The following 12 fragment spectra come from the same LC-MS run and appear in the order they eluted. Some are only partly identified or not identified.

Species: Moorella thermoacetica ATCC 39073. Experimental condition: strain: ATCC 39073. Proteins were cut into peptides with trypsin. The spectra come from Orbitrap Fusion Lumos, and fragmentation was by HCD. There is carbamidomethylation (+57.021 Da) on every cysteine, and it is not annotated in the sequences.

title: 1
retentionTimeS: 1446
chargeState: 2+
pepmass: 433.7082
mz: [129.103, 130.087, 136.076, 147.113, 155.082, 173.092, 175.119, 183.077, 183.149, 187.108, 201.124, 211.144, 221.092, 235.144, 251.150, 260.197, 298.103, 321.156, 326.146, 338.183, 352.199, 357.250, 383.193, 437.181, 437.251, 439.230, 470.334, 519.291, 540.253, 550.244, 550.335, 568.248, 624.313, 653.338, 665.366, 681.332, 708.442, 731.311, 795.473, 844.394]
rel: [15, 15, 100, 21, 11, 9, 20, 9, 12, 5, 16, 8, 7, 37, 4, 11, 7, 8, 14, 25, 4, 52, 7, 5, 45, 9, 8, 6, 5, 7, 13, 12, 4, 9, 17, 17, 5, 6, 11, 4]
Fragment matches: none
Best candidate: no reliable match

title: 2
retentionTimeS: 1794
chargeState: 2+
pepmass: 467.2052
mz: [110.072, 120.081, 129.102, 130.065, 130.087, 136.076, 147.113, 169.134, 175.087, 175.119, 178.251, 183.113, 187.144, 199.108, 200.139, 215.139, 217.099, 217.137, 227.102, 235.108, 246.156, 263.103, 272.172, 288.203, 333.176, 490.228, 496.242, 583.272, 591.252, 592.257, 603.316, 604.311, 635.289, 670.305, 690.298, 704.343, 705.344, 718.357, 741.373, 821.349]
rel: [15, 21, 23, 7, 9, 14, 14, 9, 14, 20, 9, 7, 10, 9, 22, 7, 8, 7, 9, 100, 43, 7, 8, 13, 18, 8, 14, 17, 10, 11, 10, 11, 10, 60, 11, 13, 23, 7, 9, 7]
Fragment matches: 120.081: immonium F, 129.102: y1-H2O+, 130.087: y1-NH3+, 136.076: immonium Y, 147.113: y1+, 235.108: a2+, 263.103: b2+, 333.176: y3+, 496.242: y4+, 583.272: y5+, 670.305: y6+
Best candidate: DFSSYGEK isolated at M+1
Chance of being right: 99%
Other candidates: none
Modified residues: none; Calculated mass: 931.3923 Da; Share of listed intensity explained: 46%; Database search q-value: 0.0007

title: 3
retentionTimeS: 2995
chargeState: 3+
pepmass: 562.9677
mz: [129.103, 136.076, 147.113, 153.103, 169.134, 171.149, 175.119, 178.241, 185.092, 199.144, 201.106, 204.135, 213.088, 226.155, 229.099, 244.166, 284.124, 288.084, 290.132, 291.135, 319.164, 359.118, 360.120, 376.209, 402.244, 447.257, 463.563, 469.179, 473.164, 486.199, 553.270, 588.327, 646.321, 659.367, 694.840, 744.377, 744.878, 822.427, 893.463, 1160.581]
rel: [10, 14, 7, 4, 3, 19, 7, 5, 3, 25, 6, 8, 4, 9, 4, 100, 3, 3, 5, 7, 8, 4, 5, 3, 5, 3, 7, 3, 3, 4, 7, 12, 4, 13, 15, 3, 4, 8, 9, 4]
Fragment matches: 129.103: y1-H2O+, 147.113: y1+, 171.149: a2+, 199.144: b2+, 204.135: y2+, 319.164: y3+, 447.257: y4+, 463.563: y12+++, 646.321: y11++, 694.840: y12++, 744.377: y13++, 744.878: y13++ iso1, 1160.581: y10+
Best candidate: VVVPMEDEVQIKDGK isolated at M+1
Chance of being right: 99%
Other candidates: none
Modified residues: none; Calculated mass: 1684.8706 Da; Share of listed intensity explained: 32%; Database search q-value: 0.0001; Protein: Transcription termination/antitermination protein NusG (nusG, Q2RFN4)

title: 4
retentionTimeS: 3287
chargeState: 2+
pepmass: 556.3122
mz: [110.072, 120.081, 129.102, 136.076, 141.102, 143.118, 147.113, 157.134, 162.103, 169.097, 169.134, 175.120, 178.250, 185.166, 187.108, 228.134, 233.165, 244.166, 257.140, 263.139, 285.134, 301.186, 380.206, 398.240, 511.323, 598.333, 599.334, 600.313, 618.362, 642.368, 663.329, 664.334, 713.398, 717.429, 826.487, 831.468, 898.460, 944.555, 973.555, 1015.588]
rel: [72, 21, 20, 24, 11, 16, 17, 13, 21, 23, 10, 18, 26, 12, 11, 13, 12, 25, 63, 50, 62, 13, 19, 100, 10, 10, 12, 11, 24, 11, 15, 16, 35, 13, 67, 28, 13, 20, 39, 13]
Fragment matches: 110.072: immonium H, 120.081: immonium F, 129.102: y1-H2O+, 147.113: y1+, 244.166: y2+, 257.140: a2+, 285.134: b2+, 301.186: y3+, 380.206: b3-H2O+, 398.240: y4+, 511.323: y5+, 642.368: y6+, 713.398: y7+, 826.487: y8+, 973.555: y9+
Best candidate: HFLAMLPGPK isolated at M+1
Chance of being right: 99%
Other candidates: none
Modified residues: none; Calculated mass: 1109.6056 Da; Share of listed intensity explained: 57%; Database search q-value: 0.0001

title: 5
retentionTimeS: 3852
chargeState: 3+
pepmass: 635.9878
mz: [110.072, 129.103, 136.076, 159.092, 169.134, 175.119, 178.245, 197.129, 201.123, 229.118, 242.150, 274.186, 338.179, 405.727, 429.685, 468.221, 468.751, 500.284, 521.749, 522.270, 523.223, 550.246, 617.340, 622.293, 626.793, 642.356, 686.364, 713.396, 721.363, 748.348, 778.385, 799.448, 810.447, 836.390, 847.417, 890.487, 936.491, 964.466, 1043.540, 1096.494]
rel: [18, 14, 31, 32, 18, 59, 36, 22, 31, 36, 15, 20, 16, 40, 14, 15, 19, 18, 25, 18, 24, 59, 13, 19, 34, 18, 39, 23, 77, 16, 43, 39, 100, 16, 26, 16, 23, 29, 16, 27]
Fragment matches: 110.072: immonium H, 129.103: y1-H2O+, 159.092: immonium W, 405.727: y8++, 468.221: internal PAGQN, 523.223: b6+, 622.293: b7+, 642.356: y6+, 713.396: y7+, 721.363: b8+, 778.385: b9+, 810.447: y8+, 964.466: b10+
Best candidate: N[Deamidated]GGHGVVVGWMPAGQNPVK isolated at M+1
Chance of being right: 55%
Other candidates: none

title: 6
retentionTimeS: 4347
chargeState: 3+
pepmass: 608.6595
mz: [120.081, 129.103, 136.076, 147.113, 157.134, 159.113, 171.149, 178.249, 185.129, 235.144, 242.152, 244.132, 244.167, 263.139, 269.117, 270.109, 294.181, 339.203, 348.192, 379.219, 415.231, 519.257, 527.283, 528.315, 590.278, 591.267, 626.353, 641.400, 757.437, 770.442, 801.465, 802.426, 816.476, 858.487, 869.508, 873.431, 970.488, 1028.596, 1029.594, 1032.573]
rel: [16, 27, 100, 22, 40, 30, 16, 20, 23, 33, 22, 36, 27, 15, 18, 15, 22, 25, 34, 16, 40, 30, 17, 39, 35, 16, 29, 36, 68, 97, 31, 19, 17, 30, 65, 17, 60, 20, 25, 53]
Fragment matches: 129.103: y1-H2O+, 136.076: immonium Y, 147.113: y1+, 171.149: a2+, 626.353: b6+, 873.431: y7+, 970.488: y8+
Best candidate: VVEQGLVQPAYDYTLK isolated at M+1
Chance of being right: 80%
Other candidates: none

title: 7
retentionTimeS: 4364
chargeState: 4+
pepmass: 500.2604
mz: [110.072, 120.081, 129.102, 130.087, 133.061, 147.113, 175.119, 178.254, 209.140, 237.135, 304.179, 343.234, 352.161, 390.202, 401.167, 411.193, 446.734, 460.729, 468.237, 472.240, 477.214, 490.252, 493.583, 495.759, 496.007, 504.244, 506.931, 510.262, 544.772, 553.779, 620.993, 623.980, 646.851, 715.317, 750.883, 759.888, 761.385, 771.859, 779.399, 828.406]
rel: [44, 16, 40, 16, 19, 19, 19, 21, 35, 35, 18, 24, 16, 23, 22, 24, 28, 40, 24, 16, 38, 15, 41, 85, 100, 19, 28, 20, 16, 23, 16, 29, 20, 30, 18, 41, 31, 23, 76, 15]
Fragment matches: 110.072: immonium H, 129.102: y1-H2O+, 130.087: y1-NH3+, 147.113: y1+, 209.140: a2+, 237.135: b2+, 343.234: y3+, 352.161: b3+, 390.202: y7++, 411.193: b7++, 460.729: b8++, 477.214: b13+++, 495.759: p-H2O++++, 496.007: p-NH3++++, 510.262: b9++, 544.772: b10-H2O++, 553.779: b10++, 620.993: y17+++, 715.317: b13++, 750.883: y14-H2O++, 759.888: y14++, 761.385: y7-H2O+, 771.859: b14++, 779.399: y7+, 828.406: b15++
Best candidate: HVDKPEDVVSIGDIIPVK plus a calcium ion in place of two protons (+37.947 Da), site not determined
Chance of being right: 90%
Other candidates: none

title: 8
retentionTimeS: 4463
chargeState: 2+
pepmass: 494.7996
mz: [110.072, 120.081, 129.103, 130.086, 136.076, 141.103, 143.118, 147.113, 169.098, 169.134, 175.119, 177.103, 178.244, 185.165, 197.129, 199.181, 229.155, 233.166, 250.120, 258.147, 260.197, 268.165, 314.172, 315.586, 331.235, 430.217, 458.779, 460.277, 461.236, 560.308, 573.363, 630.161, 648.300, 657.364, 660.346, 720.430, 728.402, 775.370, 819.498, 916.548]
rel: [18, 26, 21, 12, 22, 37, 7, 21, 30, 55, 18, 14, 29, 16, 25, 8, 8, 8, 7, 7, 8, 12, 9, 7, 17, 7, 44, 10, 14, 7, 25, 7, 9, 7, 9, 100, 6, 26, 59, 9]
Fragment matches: 120.081: immonium F, 129.103: y1-H2O+, 130.086: y1-NH3+, 141.103: a2+, 147.113: y1+, 169.098: b2+, 169.134: internal PV-CO, 197.129: internal PV, 260.197: y2+, 268.165: b3+, 314.172: internal LEA, 331.235: y3+, 458.779: y8++, 460.277: y4+, 573.363: y5+, 657.364: b6+, 720.430: y6+, 728.402: b7+, 819.498: y7+, 916.548: y8+
Best candidate: APVFLEALK isolated at M+1
Chance of being right: 99%
Other candidates: none
Modified residues: none; Calculated mass: 986.5801 Da; Share of listed intensity explained: 68%; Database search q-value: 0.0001

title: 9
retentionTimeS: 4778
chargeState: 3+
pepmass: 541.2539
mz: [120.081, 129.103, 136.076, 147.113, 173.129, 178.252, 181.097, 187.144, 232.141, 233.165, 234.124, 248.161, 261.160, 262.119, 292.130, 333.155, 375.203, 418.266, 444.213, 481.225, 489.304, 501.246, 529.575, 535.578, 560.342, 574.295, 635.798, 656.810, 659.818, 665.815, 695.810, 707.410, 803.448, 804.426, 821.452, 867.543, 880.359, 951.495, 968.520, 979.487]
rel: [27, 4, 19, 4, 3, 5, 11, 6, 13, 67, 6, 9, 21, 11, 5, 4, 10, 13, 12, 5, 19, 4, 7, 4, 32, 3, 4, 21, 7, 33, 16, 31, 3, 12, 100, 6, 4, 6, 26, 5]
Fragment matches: none
Best candidate: unknown

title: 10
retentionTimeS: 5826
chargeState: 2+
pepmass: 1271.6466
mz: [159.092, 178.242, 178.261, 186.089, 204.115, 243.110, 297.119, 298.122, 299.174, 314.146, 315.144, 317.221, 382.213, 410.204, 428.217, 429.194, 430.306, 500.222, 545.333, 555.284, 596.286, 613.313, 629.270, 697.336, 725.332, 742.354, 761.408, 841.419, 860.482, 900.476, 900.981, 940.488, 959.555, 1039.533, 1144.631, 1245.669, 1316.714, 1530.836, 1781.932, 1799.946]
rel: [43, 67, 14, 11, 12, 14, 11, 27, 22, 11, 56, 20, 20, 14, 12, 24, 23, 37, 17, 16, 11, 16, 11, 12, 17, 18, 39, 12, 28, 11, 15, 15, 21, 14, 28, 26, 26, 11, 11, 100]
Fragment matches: 159.092: immonium W, 186.089: internal NA, 243.110: internal QN, 298.122: b2-NH3+, 299.174: internal NAL, 314.146: internal QNA, 315.144: b2+, 317.221: y3+, 428.217: internal NALE, 429.194: b3+, 430.306: y4+, 500.222: b4+, 545.333: y5+, 555.284: internal PGDTLA, 596.286: b5-NH3+, 613.313: b5+, 725.332: b6-NH3+, 742.354: b6+, 761.408: y7+, 860.482: y8+, 900.476: y18++, 900.981: y18++ iso1, 959.555: y9+, 1144.631: y11+, 1245.669: y12+, 1316.714: y13+, 1530.836: y15+, 1781.932: y18-H2O+, 1799.946: y18+
Best candidate: WQNALEPGDTLATGQVVSEDIGIK isolated at M+1
Chance of being right: 99%
Other candidates: none
Modified residues: none; Calculated mass: 2540.2758 Da; Share of listed intensity explained: 78%; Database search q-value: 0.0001

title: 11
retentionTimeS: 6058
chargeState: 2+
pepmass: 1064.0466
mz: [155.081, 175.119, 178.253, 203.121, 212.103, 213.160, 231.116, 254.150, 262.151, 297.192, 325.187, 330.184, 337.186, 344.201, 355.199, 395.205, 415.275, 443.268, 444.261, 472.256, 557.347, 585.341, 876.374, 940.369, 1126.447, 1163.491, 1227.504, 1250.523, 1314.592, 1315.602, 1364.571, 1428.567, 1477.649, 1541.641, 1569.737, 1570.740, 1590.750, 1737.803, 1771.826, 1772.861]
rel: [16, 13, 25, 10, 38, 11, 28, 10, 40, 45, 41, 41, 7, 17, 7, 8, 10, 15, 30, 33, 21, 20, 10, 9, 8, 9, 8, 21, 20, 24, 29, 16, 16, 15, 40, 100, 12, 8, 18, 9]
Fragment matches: 175.119: y1+, 203.121: a2+, 231.116: b2+, 330.184: b3+, 344.201: internal MVL, 395.205: y3+, 415.275: a4+, 443.268: b4+, 1569.737: y15+, 1570.740: y15+ iso1
Best candidate: VMVLIPSAPYGTAAMVEGYR isolated at M+2
Chance of being right: 85%
Other candidates: none
Modified residues: none; Calculated mass: 2124.0748 Da; Share of listed intensity explained: 33%; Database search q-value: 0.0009; Protein: DsrE-like protein (Moth_0434, Q2RLC4)

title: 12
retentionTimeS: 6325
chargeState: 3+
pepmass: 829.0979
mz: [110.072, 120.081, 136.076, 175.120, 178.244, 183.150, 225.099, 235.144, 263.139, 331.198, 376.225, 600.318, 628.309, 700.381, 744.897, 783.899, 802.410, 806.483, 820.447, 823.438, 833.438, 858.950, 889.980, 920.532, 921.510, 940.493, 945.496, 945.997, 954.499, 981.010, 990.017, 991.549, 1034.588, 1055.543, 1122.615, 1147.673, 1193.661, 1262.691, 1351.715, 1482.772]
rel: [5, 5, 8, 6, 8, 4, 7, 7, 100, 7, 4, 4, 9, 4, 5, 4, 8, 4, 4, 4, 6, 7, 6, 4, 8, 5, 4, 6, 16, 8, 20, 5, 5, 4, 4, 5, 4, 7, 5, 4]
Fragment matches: 110.072: immonium H, 120.081: immonium F, 136.076: immonium Y, 225.099: internal HS, 235.144: a2+, 263.139: b2+, 376.225: b3+, 600.318: a5+, 628.309: b5+, 783.899: b14++, 802.410: y7-H2O+, 833.438: b15++, 889.980: b16++, 945.496: b17-H2O++, 945.997: b17-NH3++, 954.499: b17++, 981.010: b18-H2O++, 990.017: b18++, 1055.543: b19++
Best candidate: VYLDHSATTPVRPEVLEAMLPF
Chance of being right: 90%
Other candidates: none
Modified residues: none; Calculated mass: 2484.2723 Da; Share of listed intensity explained: 68%; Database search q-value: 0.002